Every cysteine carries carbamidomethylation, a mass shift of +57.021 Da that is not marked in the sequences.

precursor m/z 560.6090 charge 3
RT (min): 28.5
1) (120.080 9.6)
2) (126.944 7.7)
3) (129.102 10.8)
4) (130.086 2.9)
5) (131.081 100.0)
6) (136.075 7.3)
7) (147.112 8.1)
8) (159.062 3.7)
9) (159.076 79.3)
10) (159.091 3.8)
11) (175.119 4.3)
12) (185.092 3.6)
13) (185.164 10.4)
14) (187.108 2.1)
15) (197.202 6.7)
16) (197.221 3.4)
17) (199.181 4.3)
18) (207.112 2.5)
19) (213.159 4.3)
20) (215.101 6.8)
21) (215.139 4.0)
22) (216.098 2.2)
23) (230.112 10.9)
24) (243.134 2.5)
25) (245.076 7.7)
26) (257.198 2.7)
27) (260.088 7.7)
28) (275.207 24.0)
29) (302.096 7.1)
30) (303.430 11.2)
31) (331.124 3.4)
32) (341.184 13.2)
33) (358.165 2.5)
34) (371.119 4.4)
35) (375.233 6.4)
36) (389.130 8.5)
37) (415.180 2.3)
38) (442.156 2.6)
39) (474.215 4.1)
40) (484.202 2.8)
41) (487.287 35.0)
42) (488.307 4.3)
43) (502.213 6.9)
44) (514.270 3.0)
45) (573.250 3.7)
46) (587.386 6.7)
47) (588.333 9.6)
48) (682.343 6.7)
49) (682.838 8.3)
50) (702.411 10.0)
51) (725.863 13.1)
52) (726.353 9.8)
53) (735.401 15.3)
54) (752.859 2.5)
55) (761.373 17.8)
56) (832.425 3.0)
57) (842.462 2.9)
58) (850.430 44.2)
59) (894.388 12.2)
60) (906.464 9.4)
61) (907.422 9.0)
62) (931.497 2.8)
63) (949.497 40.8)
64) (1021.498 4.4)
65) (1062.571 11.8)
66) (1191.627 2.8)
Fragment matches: 147.112 y1, 275.207 y2, 487.287 y4, 588.333 y5, 735.401 y6, 850.430 y7, 949.497 y8, 1062.571 y9, 1191.627 y10, 682.343 y12++, 725.863 y13++, 761.373 y14++, 159.076 b2, 230.112 b3, 129.102 y1-H2O, 130.086 y1-NH3, 257.198 y2-H2O, 187.108 y3-NH3++, 832.425 y7-H2O, 931.497 y8-H2O, 752.859 y14-NH3++, 131.081 a2, 185.164 internal LV-CO, 213.159 internal LV, 215.101 internal VD, 215.139 internal EL-CO, 216.098 internal ASG, 243.134 internal EL, 245.076 internal DE, 260.088 internal SGD, 302.096 internal GDE, 331.124 internal ASGD, 341.184 internal PDK, 389.130 internal SGDE, 415.180 internal GDEL, 120.080 F immonium
Candidate: SAASGDELVDFTPDKK (99%)
Calculated monoisotopic mass: 1678.8050 Da
Mass error: +0.1 ppm
Backbone bonds with an ion: 12 of 15
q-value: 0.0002

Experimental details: The protease used was trypsin. Fragmentation was carried out by HCD.